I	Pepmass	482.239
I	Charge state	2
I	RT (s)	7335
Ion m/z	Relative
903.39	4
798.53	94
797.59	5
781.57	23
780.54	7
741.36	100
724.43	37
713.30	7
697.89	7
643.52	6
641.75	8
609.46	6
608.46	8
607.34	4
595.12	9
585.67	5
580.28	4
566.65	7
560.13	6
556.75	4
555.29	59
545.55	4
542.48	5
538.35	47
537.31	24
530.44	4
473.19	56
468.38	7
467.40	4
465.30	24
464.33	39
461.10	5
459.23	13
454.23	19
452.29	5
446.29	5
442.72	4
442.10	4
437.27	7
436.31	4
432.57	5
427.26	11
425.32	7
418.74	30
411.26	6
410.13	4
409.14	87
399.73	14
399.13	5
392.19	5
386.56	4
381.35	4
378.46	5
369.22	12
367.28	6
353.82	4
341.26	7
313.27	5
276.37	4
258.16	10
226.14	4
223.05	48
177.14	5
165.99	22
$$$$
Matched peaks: {"165.99": "y1", "223.05": "y2", "409.14": "y3", "427.26": "b4", "555.29": "b6", "741.36": "b7", "798.53": "b8", "537.31": "y5 or b6-H2O", "473.19": "prec-H2O(2+)"}
Matches:
1) (+57.02)-AQGLGAWGF, low, 50%
Measured neutral mass: 962.463 Da

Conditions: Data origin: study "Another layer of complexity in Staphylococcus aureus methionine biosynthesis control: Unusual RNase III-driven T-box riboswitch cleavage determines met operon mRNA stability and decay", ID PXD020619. Organism(s): Staphylococcus aureus subsp. aureus str. Newman. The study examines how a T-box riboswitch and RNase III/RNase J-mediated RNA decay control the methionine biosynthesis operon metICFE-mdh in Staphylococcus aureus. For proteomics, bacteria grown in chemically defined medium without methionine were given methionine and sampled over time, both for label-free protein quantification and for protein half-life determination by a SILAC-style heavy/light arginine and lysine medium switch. Protease for the digest: trypsin. For these spectra the fragmentation method was CID. Low-resolution MS/MS; allow 0.5 m/z on fragment masses.